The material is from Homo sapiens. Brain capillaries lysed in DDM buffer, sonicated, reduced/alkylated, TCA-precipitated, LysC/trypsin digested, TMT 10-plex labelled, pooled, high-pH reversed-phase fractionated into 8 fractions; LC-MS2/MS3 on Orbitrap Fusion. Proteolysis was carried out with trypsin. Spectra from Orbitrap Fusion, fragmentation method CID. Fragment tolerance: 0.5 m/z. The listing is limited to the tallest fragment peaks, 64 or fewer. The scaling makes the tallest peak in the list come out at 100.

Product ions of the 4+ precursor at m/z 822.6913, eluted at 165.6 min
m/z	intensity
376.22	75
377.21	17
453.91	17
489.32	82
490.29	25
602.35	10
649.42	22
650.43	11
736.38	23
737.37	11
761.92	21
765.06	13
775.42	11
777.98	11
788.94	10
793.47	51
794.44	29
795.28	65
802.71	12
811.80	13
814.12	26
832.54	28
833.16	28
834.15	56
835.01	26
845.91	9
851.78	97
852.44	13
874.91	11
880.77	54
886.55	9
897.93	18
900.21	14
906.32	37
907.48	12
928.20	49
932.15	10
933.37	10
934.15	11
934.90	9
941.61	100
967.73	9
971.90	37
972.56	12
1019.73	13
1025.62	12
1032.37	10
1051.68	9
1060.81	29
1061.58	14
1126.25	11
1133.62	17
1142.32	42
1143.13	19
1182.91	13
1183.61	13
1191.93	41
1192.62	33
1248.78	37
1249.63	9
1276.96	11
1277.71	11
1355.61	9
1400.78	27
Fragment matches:
  376.22 y1 +K[+229.1629]
  489.32 y2 +I
  649.42 y3 +C[+57.0215]
  736.38 y4 +S
  793.47 y5 +G
  906.32 y6 +I
  453.91 y6++
  834.15 b17++
  932.15 b19++ +PV
  967.73 b20++ +A
  1060.81 b22++ +EG
  1142.32 b23++ +Y
  1191.93 b24++ +V
  1276.96 b26++ +IG
  775.42 y5-H2O
  1051.68 b22-H2O++
  1032.37 b21++ or a11
  377.21 y1 isotope
  490.29 y2 isotope
  650.43 y3 isotope
  737.37 y4 isotope
  794.44 y5 isotope
  907.48 y6 isotope
Sequences that fit:
  TLTGTVIDSGDGVTHVIPVAEGYVIGSC[+57.0215]IK[+229.1629] [probable, 90%]
Elemental formula: C142[13C]4H240N35[15N]O47S
Precursor error: +1.2 ppm
Explained intensity: 40%
Backbone bonds with an ion: 11 of 29
From protein: Actin-related protein 3 (ACTR3, P61158)
Measured neutral mass: 3286.736 Da
Stretches of unproven order: T1-I17, P18-V19, E21-G22